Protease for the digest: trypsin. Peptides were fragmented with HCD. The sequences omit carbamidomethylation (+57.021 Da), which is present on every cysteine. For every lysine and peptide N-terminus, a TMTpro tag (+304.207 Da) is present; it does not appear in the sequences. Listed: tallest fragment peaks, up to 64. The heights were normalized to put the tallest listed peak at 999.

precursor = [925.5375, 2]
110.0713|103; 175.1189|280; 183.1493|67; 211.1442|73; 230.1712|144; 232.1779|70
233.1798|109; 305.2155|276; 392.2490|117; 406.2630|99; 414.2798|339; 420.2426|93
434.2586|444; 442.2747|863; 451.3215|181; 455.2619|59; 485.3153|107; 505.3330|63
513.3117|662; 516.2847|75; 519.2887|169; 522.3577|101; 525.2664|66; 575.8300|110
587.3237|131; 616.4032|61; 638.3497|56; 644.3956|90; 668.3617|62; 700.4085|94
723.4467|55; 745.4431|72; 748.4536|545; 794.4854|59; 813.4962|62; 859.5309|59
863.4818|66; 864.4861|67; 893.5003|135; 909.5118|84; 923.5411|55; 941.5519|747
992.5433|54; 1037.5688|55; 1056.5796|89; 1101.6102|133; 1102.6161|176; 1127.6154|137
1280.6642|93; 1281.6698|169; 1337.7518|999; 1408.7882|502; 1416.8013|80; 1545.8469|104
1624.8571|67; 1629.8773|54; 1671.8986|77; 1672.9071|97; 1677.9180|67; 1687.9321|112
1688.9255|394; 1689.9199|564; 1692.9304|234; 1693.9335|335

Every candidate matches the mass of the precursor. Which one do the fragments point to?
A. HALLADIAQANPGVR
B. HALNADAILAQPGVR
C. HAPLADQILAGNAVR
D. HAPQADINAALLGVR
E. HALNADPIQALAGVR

C: HAPLADQILAGNAVR. Matched b and y ions per candidate: 5 for A, 5 for B, 18 for C, 8 for D and 6 for E.

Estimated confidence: 0.99
Annotated peaks:
| m/z | ion |
|---|---|
| 110.0713 | imm. H |
| 175.1189 | y1 |
| 183.1493 | internal PL-CO |
| 211.1442 | internal PL |
| 305.2155 | tag ion |
| 414.2798 | a1 |
| 442.2747 | b1 |
| 485.3153 | a2 |
| 513.3117 | b2 |
| 516.2847 | y5 |
| 519.2887 | b7^2 |
| 525.2664 | internal PLADQ |
| 575.8300 | b8^2 |
| 587.3237 | y6 |
| 638.3497 | internal PLADQI |
| 700.4085 | y7 |
| 723.4467 | b4 |
| 794.4854 | b5 |
| 813.4962 | y8 |
| 909.5118 | b6 |
| 941.5519 | y9 |
| 1037.5688 | b7 |
| 1056.5796 | y10 |
| 1127.6154 | y11 |
| 1337.7518 | y13 |
| 1408.7882 | y14 |